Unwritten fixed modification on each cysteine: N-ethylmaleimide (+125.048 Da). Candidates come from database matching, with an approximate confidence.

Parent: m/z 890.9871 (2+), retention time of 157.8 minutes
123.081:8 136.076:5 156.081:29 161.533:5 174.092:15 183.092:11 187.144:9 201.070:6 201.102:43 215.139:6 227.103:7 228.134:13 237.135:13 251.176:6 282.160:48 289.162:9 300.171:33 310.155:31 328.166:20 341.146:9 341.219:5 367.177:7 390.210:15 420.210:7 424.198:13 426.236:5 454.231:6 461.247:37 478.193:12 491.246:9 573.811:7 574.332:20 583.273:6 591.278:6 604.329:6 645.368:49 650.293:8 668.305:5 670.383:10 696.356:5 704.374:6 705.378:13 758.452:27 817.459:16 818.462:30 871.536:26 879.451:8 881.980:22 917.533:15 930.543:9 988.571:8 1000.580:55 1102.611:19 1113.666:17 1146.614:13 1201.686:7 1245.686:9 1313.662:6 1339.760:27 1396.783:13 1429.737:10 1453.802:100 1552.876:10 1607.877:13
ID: [Acetyl]-WVGGPEIELIAIATGGR, 75%; alternatively something unlisted, 25%
Observed mass: 1779.960 Da
Annotation:
- 201.102: a1
- 227.103: int. PE
- 289.162: y3
- 300.171: a2
- 310.155: b2-H2O
- 328.166: b2
- 341.146: int. GGPE
- 367.177: b3-H2O
- 390.210: y4
- 424.198: b4-H2O
- 461.247: y5
- 574.332: y6
- 645.368: y7
- 650.293: b6-H2O
- 668.305: b6
- 670.383: y13++
- 758.452: y8
- 871.536: y9
- 881.980: precursor-H2O++
- 1000.580: y10
- 1113.666: y11
- 1339.760: y13
- 1396.783: y14
- 1453.802: y15
- 1552.876: y16

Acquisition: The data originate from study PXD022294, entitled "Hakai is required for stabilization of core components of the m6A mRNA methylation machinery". Sample organism: Drosophila melanogaster. Conditions of this sample: strain: S2R+; material: cells; silac mix: Hakai knockdown (heavy) vs lacZ control knockdown (light), forward. The proteins had been digested by trypsin. Setup: Q Exactive Plus, HCD.